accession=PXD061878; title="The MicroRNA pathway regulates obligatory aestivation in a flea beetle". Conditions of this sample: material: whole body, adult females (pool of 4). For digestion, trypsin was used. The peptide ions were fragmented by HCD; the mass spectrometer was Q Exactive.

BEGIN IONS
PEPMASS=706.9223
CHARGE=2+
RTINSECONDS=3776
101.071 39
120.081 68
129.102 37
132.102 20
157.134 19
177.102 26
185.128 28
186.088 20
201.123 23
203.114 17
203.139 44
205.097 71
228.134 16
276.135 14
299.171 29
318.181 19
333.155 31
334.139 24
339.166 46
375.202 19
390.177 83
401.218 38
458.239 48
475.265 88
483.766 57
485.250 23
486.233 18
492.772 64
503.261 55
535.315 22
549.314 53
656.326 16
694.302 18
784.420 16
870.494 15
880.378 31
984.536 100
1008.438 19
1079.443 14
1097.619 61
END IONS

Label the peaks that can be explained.
132.102 [y1] | 203.139 [y2] | 201.123 [b2] | 870.494 [b8] | 984.536 [b9] | 492.772 [b9 2+] | 1097.619 [b10] | 549.314 [b10 2+] | 185.128 [y2-H2O] | 483.766 [b9-H2O 2+] | 656.326 [PETTNL internal]

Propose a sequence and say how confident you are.
ISLKPETTNLLAL
Confidence: confident, 99%
Runners-up: none close

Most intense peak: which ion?
That peak, m/z 984.536, is b9: the first 9 residues (ISLKPETTN), charge 1+.

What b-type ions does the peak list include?
b2, b8, b9 and b10.

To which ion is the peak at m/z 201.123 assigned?
m/z 201.123 represents b2, namely the first 2 residues (IS), charge 1+.

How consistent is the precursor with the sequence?
The expected m/z is 706.9216, making the error +1.0 ppm.